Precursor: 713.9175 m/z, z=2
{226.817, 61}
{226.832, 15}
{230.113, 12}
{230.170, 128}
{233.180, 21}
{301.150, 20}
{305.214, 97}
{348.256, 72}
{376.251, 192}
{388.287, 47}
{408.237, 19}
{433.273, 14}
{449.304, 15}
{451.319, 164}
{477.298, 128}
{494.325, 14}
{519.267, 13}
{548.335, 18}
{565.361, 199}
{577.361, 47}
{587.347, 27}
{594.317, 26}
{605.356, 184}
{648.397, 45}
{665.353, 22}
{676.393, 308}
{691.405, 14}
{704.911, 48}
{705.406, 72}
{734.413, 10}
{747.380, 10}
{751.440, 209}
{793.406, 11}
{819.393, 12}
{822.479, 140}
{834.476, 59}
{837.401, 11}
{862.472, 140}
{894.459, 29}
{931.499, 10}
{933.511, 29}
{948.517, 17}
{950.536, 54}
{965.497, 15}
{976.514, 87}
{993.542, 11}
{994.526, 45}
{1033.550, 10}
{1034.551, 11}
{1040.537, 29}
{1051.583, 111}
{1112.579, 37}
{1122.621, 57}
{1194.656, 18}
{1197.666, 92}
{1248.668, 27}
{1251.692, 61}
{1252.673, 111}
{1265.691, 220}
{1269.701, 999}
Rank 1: (tmtpro)-ATQAWNK(tmtpro)
Match probability: 0.99
Mods: a TMTpro tag on the N-terminus and a TMTpro tag on K7 | Elemental formula: C52[13C]14H105N13[15N]4O17 | Theoretical neutral mass: 1425.8225 Da | Precursor mass error: -1.5 ppm | Matched intensity: 53% | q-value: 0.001 | Organism: Bdellovibrio bacteriovorus | Neutral mass: 1425.820 Da | Stretches of unproven order: none
Annotated peaks: y1 at 451.319 | y2 at 565.361 | y3 at 751.440 | y4 at 822.479 | y5 at 950.536 | y6 at 1051.583 | b1 at 376.251 | b2 at 477.298 | b3 at 605.356 | b4 at 676.393 | b5 at 862.472 | b6 at 976.514 | y2-NH3 at 548.335 | y3-NH3 at 734.413 | y5-NH3 at 933.511 | y6-NH3 at 1034.551 | b3-H2O at 587.347 | a1 at 348.256 | a2 at 449.304 | a3 at 577.361 | a4 at 648.397 | a5 at 834.476 | a6 at 948.517 | precursor-H2O++ at 704.911 | precursor-NH3++ at 705.406 | int(TQ) at 230.113 | int(TQA) at 301.150 | intact tag at 305.214

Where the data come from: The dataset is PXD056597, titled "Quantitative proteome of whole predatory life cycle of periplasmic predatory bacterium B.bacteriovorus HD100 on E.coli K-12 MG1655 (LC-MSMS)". Species sampled: Bdellovibrio bacteriovorus HD100. Conditions of this sample: strain: HD100 and K-12 MG1655; material: cell pellet; genotype: wild type; medium: Ca/HEPES buffer. The digestion used trypsin. Data were collected on Orbitrap Fusion Lumos.